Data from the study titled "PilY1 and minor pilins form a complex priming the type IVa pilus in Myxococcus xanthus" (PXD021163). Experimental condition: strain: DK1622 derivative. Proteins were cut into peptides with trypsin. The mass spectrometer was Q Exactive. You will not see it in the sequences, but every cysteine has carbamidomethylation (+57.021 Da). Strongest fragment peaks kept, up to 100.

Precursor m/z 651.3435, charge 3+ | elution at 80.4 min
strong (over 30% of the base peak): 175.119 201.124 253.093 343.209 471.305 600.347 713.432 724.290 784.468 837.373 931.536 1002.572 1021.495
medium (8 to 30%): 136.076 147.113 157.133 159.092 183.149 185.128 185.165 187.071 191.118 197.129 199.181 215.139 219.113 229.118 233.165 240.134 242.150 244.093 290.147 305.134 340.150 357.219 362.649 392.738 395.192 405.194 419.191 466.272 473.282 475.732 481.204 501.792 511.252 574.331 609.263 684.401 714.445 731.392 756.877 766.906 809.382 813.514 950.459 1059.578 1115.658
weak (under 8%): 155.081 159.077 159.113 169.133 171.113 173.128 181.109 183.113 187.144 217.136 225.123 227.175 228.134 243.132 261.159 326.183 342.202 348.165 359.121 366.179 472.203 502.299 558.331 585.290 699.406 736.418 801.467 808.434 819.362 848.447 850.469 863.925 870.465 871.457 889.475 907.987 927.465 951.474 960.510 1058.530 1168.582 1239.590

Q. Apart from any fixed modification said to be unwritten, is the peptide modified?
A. No.

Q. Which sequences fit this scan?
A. HDLDQDIIAFALEKPAR
Confidence in the match: high
Alternatives: none

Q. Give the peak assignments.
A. y1 at 175.12; y3 at 343.21; y4 at 471.31; y5 at 600.35; y6 at 713.43; y6++ at 357.22; y7 at 784.47; y7++ at 392.74; y8 at 931.54; y8++ at 466.27; y9 at 1002.57; y9++ at 501.79; y10 at 1115.66; y10++ at 558.33; y13++ at 736.42; y15++ at 850.47; y16++ at 907.99; b2 at 253.09; b3 at 366.18; b4 at 481.20; b5 at 609.26; b5++ at 305.13; b6 at 724.29; b6++ at 362.65; b7 at 837.37; b7++ at 419.19; b8 at 950.46; b8++ at 475.73; b9 at 1021.50; b9++ at 511.25; b11 at 1239.59; y3-NH3 at 326.18; b3-H2O at 348.17; b7-H2O at 819.36; a7 at 809.38; internal IA-CO at 157.13; internal IA at 185.13; internal AF-CO at 191.12; internal II-CO at 199.18; internal DL-CO at 201.12; internal AF at 219.11; internal II at 227.18; internal DL at 229.12; internal DQ at 244.09; internal AFA at 290.15; internal DII at 342.20; internal DQD at 359.12; internal DLDQ at 472.20

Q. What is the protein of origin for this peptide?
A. Xanthine dehydrogenase accessory factor (MXAN_3144, Q1D7M6), residues 176 to 192.

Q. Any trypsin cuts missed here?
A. No.

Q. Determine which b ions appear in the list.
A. b2, b3, b4, b5, b6, b7, b8, b9 and b11.